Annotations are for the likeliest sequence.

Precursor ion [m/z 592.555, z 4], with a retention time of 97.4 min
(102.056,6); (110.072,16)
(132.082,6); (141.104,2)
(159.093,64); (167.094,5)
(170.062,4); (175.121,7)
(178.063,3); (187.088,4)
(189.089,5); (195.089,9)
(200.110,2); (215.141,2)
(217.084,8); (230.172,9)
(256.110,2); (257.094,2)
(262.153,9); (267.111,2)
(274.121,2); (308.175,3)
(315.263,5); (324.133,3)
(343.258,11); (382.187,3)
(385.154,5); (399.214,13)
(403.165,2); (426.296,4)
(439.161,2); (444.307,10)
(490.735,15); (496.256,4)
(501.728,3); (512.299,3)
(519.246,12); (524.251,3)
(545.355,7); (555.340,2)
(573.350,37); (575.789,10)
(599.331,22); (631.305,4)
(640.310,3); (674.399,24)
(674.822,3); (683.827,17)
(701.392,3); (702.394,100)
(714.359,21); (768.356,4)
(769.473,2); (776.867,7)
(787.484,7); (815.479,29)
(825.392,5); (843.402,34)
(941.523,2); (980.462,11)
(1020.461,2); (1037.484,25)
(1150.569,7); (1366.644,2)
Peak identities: y1 at 175.121, y2 at 262.153, y3 at 399.214, y3++ at 200.110, y4 at 512.299, y5 at 599.331, y6 at 714.359, y7 at 843.402, y8 at 980.462, y8++ at 490.735, y9 at 1037.484, y9++ at 519.246, y10 at 1150.569, y10++ at 575.789, y11++ at 640.310, y12 at 1366.644, y12++ at 683.827, y13++ at 776.867, b1 at 343.258, b2 at 444.307, b3 at 573.350, b4 at 702.394, b5 at 815.479, y3-NH3 at 382.187, y7-H2O at 825.392, y9-NH3 at 1020.461, y11-H2O++ at 631.305, y12-H2O++ at 674.822, y13-NH3++ at 768.356, b2-H2O at 426.296, b3-H2O at 555.340, a1 at 315.263, a3 at 545.355, a4 at 674.399, a5 at 787.484, internal GH-CO at 167.094, internal SE-CO at 189.089, internal GH at 195.089, internal SE at 217.084, internal WS-H2O at 256.110, internal HE at 267.111, internal WS at 274.121, internal LGH at 308.175, internal GHE at 324.133, internal WSE-H2O at 385.154, internal WSE at 403.165, internal GHED at 439.161, imm. E at 102.056, imm. H at 110.072, imm. W at 159.093, intact tag at 230.172
Plausible peptides:
#1 [TMT6plex]-ITEEIWSELGHEDSIHSR: 0.99
PTMs: a TMT 6/10/11-plex tag on the N-terminus; Formula: C100[13C]4H160N27[15N]O35; Matched intensity: 94%; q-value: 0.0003; Protein's organism: Desulfitobacterium hafniense; Peptide ends: one end was not made by the enzyme

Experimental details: Species sampled: Desulfitobacterium hafniense DCB-2. The sample: strain: DCB-2; material: cells; extract: OFF-Gel peptide fraction; fraction: 02. Enzyme used for proteolysis: trypsin. The mass spectrometer used was Orbitrap Fusion Lumos, with HCD as the fragmentation method.